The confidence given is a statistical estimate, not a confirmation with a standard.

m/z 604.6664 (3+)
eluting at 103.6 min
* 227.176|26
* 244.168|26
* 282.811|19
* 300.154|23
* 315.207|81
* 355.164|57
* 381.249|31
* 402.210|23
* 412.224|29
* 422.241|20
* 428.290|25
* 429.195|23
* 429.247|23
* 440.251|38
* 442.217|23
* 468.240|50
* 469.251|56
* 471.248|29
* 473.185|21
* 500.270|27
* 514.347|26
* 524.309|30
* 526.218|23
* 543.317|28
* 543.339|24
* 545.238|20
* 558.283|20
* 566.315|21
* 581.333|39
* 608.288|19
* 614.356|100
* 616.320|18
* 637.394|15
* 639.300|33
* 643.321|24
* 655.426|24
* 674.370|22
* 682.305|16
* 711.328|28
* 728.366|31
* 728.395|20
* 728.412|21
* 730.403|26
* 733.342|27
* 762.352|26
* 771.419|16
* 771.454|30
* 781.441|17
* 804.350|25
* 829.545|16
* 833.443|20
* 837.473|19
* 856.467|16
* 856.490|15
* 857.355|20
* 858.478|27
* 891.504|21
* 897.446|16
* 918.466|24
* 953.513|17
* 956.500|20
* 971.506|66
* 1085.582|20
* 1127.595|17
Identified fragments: 244.168 y2, 315.207 y3, 428.290 y4, 614.356 y6, 856.467 y8, 971.506 y9, 616.320 y11(2+), 355.164 b4, 468.240 b5, 581.333 b6, 728.395 b7, 956.500 b9, 953.513 y9-H2O, 440.251 a5, 300.154 int LDA, 471.248 int IDEL
Peptide candidates:
#1 N[+0.9840]APAIIFIDELDAIAPK: 0.95
Chemical formula: C84H134N18O26 | Monoisotopic mass: 1810.9717 Da | Error: +3.1 ppm | Matched intensity: 36% | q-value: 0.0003 | Protein match: Transitional endoplasmic reticulum ATPase (VCP, P55072) | Position in protein: 296-312 | Residues whose order the peaks leave open: N1-A4, E10-L11, D12-A13, P16-K17

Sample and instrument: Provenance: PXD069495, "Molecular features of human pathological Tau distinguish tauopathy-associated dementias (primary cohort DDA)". Sampled organism(s): Homo sapiens. Experimental condition: material: cerebral cortex; clinical group: Alzheimer disease; extract: sarkosyl-insoluble fraction. The digest was prepared with trypsin. Acquisition was done on timsTOF Pro.